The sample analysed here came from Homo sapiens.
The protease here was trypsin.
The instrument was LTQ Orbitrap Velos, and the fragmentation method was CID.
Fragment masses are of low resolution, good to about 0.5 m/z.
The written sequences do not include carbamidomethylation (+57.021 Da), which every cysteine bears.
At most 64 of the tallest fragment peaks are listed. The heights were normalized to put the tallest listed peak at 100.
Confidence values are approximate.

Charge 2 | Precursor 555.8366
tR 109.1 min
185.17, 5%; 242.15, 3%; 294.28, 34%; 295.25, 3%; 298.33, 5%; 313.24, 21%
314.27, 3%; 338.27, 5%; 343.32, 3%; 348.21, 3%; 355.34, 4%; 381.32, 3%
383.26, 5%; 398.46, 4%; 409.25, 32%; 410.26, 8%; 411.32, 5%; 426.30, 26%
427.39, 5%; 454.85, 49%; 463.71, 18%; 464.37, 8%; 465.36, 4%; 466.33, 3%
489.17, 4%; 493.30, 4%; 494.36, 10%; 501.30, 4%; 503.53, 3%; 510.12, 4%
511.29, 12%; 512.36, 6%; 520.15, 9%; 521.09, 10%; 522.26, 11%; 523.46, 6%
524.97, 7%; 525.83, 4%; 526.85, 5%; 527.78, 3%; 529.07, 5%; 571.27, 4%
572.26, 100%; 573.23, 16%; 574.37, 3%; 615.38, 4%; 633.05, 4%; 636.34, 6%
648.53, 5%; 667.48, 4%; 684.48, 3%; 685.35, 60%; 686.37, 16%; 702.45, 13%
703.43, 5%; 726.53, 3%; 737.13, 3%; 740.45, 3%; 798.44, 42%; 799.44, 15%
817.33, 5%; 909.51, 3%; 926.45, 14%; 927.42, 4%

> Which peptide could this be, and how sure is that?
ALQLLYDLR(+6.02), probability 0.99

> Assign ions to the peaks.
572.26 (y4), 685.35 (y5), 454.85 (y7-H2O 2+), 798.44 (y6), 294.28 (y2), 409.25 (y3), 426.30 (b4), 313.24 (b3), 463.71 (y7 2+), 686.37 (y5 isotope), 573.23 (y4 isotope), 926.45 (y7), 702.45 (b6), 511.29 (y8-H2O 2+ or a5), 522.26 (b5-NH3), 520.15 (y8 2+), 410.26 (y3 isotope), 427.39 (b4 isotope), 703.43 (b6 isotope), 185.17 (b2), 817.33 (b7), 927.42 (y7 isotope), 667.48 (y5-H2O), 684.48 (b6-H2O), 909.51 (y7-NH3)